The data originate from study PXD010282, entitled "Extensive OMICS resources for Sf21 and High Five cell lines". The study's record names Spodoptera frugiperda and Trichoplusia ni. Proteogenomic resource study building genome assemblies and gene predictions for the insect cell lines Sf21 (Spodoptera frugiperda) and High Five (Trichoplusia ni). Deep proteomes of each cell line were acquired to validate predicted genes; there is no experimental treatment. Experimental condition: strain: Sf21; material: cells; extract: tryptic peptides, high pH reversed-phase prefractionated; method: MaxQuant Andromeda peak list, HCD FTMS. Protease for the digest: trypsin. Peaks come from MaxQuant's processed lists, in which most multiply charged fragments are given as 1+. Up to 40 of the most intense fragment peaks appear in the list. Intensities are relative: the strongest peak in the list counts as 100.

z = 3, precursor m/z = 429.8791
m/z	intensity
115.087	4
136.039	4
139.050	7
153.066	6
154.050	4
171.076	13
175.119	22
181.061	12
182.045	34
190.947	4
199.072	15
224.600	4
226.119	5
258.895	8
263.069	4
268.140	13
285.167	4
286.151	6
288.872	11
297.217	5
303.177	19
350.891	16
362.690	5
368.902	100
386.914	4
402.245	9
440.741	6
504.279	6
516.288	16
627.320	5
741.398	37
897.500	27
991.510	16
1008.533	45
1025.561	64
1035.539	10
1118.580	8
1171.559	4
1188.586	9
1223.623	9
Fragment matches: y1 = 175.12 | b2-CH4SO = 199.07 | internal-PQ = 226.12 | b2 = 263.07 | y2-H2O = 285.17 | y2-NH3 = 286.15 | y2 = 303.18 | y6-NH3²⁺ = 362.69 | y3 = 402.25 | y7-NH3²⁺ = 440.74 | y4 = 516.29 | y5-NH3 = 627.32 | y6 = 741.40 | y7 = 897.50 | y8-NH3 = 1008.53 | y8 = 1025.56
Possible identities: {"DM[Oxidation]QRPQNVQR": 0.99}
Modified residues: oxidation on M2
Chemical formula: C50H86N20O18S
Mass error: +0.4 ppm
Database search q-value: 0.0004
Residues whose order the peaks leave open: D1-M2, P5-Q6